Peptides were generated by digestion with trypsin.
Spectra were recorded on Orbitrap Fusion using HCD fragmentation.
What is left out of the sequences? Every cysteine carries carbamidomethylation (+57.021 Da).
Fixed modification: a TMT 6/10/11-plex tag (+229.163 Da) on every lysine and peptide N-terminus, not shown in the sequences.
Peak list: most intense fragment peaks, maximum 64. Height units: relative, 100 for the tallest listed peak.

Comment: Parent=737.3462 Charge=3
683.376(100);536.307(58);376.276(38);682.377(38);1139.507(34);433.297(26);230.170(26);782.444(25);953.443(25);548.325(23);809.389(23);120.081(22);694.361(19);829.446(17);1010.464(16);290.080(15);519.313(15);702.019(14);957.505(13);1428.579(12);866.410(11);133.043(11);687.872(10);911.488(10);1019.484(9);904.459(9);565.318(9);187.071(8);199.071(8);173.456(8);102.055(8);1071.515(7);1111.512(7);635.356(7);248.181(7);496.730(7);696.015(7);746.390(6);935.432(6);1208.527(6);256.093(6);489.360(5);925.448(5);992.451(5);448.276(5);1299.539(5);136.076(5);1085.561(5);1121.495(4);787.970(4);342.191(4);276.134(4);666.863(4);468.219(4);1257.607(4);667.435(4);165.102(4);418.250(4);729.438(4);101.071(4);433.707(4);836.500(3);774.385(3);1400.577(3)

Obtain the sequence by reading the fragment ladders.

Precursor m/z 737.3462 at 3+ works out to 2209.017 Da neutral mass.

Stepping through the y ions from the C-terminus, beginning from water plus a proton (19.018):
y1 376.276: +357.258 = K(+229.16)
y2 536.307: +160.031 = C(+57.02)
y3 683.376: +147.069 = F
y4 782.444: +99.068 = V
y5 911.488: +129.044 = E
y6 1071.515: +160.027 = C(+57.02)
Final y -> MH+: 1138.51 = a gap, not read here

Reading the b ions from the N-terminus, with a proton (1.007) as the start:
b2 418.250: +417.243 = possibly G + M, or S + T, after taking off the terminal +229.16
b3 565.318: +147.068 = F
b4 694.361: +129.043 = E
b5 809.389: +115.028 = D
b6 866.410: +57.021 = G
b7 953.443: +87.033 = S
b8 1010.464: +57.021 = G
b9 1139.507: +129.043 = E
b10 1299.539: +160.032 = C(+57.02)
b11 1428.579: +129.040 = E

Sequence with mass gaps: {417.243}FEDGSGECEVFCK.

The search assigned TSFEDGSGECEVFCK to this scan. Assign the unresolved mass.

417.243 = [TMT6plex]-TS (calculated 417.243)
The whole peptide comes to 2209.007 Da, against 2209.017 measured.

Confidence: firm
Peak annotations:
| m/z | ion |
|---|---|
| 102.06 | imm(E) |
| 120.08 | imm(F) |
| 133.04 | imm(C(cam)) |
| 187.07 | int. GE |
| 230.17 | intact tag |
| 290.08 | int. EC |
| 342.19 | y3 2+ |
| 376.28 | y1 |
| 418.25 | b2 |
| 536.31 | y2 |
| 565.32 | b3 |
| 683.38 | y3 |
| 694.36 | b4 |
| 782.44 | y4 |
| 809.39 | b5 |
| 866.41 | b6 |
| 911.49 | y5 |
| 925.45 | a7 |
| 935.43 | b7-H2O |
| 953.44 | b7 |
| 992.45 | b8-H2O |
| 1010.46 | b8 |
| 1071.52 | y6 |
| 1111.51 | a9 |
| 1121.50 | b9-H2O |
| 1139.51 | b9 |
| 1299.54 | b10 |
| 1400.58 | a11 |
| 1428.58 | b11 |